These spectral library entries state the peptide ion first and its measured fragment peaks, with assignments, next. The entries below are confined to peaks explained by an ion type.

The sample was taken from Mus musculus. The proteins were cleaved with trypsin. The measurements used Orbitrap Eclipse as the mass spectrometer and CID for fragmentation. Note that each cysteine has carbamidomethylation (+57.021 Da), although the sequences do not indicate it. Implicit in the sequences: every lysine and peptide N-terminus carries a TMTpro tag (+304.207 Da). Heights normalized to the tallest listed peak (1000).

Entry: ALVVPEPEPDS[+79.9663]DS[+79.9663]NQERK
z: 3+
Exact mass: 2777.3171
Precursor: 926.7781
376.252 (124) = b1
451.320 (153) = y1
489.336 (204) = b2
489.786 (55) = y5++
524.297 (132) = y6-H3PO4++
573.286 (123) = y6++
581.809 (61) = y7-H3PO4++
588.404 (434) = b3
665.309 (202) = y8-H3PO4++
687.472 (1000) = b4
714.297 (48) = y8++
771.349 (398) = y10-H3PO4++
811.827 (35) = y10-NH3++
820.337 (279) = y10++
884.396 (90) = y12-H3PO4++
913.568 (564) = b6
997.444 (208) = y14-H3PO4++
997.947 (360) = y14-H3PO4++ isotope
1046.431 (144) = y14++
1046.938 (279) = y14++ isotope
1095.964 (44) = y15++
1096.472 (81) = y15++ isotope
1139.663 (437) = b8
1145.556 (46) = y6
1260.599 (66) = y7
1351.740 (137) = b10
1352.744 (143) = b10 isotope
1535.793 (48) = b12-H3PO4
1633.772 (51) = b12
$$$$
Estimated confidence: 99%

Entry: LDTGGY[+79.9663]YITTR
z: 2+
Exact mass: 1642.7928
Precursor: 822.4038
276.166 (51) = y2
305.214 (79) = tag ion
377.214 (90) = y3
390.303 (79) = a1
418.298 (268) = b1
533.325 (1000) = b2
634.371 (139) = b3
991.445 (87) = b6
1010.433 (122) = y8
1093.470 (77) = y9-H2O
1111.482 (496) = y9
1154.505 (67) = b7
1226.506 (128) = y10
1267.591 (72) = b8
$$$$
Estimated confidence: 95%

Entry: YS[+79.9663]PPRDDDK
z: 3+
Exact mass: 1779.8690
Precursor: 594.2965
305.214 (16) = tag ion
444.256 (25) = b5-H3PO4++
451.319 (139) = y1
468.277 (11) = b1
476.755 (13) = y5++
501.769 (35) = b6-H3PO4++
537.299 (521) = b2-H3PO4
566.346 (67) = y2
573.807 (1000) = y7++
581.267 (15) = PPRDD internal
608.271 (24) = b7++
616.796 (154) = b8-H3PO4++
635.276 (15) = b2
665.784 (46) = b8++
681.373 (24) = y3
696.294 (21) = PPRDDD internal
778.388 (21) = y4-H2O
796.398 (17) = y4
$$$$
Estimated confidence: 99%